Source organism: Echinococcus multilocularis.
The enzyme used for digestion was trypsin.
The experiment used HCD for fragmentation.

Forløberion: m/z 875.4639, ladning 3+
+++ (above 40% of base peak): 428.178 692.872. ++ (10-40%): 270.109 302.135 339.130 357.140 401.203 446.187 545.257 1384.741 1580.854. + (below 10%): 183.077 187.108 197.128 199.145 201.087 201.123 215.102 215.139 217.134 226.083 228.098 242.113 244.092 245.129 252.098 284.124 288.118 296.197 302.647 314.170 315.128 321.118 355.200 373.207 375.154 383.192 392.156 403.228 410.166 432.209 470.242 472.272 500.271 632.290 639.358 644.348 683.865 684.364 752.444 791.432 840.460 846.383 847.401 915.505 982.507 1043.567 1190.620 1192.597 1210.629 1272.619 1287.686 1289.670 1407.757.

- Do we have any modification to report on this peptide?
  Yes. On the peptide: acetylation on the N-terminus.

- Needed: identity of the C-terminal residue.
  R = arginine.

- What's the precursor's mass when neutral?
  2623.370 Da = 3 × (m/z − 1.00728).

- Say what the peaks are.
  m/z 403.228: y3+ +LDR
m/z 639.358: y5+ +HV
m/z 752.444: y6+ +L
m/z 915.505: y7+ +Y
m/z 1043.567: y8+ +Q
m/z 1190.620: y9+ +F
m/z 1287.686: y10+ +P
m/z 644.348: y10++
m/z 1384.741: y11+ +P
m/z 692.872: y11++
m/z 1580.854: y13+ +PV
m/z 840.460: y14++ +V
m/z 201.087: b2+ +(+42.01)-AS
m/z 288.118: b3+ +S
m/z 375.154: b4+ +S
m/z 446.187: b5+ +A
m/z 545.257: b6+ +V
m/z 632.290: b7+ +S
m/z 846.383: b9+ +DV
m/z 683.865: y11-H2O++
m/z 684.364: y11-NH3++
m/z 183.077: b2-H2O+
m/z 270.109: b3-H2O+
m/z 357.140: b4-H2O+
m/z 428.178: b5-H2O+
m/z 187.108: int(VS)
m/z 197.128: int(VP)
m/z 199.145: int(VV)
m/z 215.102: int(DV)
m/z 217.134: int(PF-CO)
m/z 245.129: int(PF)
m/z 284.124: int(VSD-H2O)
m/z 296.197: int(VVP)
m/z 302.135: int(VSD)
m/z 314.170: int(DVV)
m/z 401.203: int(VSDV)
m/z 470.242: int(PPFQ)

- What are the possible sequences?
  (+42.01)-ASSSAVSDVVVPVPPFQYLHVLDR
Conf.: 99%